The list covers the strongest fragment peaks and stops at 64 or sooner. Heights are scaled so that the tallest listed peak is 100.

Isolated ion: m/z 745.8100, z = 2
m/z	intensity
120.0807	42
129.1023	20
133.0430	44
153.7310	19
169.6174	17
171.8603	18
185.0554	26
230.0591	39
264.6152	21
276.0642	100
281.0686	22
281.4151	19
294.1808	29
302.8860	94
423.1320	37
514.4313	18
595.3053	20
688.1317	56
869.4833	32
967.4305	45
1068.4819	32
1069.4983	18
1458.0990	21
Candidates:
- C[Carbamidomethyl]DFTEDQTAEFK, 90%
Modified residues: carbamidomethylation on C1
Share of listed intensity explained: 47%
Bonds covered: 5 of 11
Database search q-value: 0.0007
Organism: Mus musculus
Measured neutral mass: 1489.605 Da
Residues whose order the peaks leave open: C1-D2, E5-Q7, T8-E10, F11-K12
Peak annotations:
120.0807	42	F immonium
129.1023	20	y1-H2O
133.0430	44	a1
153.7310	19	unknown
169.6174	17	unknown
171.8603	18	unknown
185.0554	26	unknown
230.0591	39	unknown
264.6152	21	unknown
276.0642	100	b2
281.0686	22	unknown
281.4151	19	unknown
294.1808	29	y2
302.8860	94	unknown
423.1320	37	b3
514.4313	18	unknown
595.3053	20	y5
688.1317	56	unknown
869.4833	32	unknown
967.4305	45	y8
1068.4819	32	y9
1069.4983	18	unknown
1458.0990	21	unknown

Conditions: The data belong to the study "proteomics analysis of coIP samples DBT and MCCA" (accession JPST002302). Species of origin: Mus musculus. Recorded for this sample: treatment: IgG control pull-down. Protease used: trypsin. Instrument and fragmentation method: Q Exactive, HCD.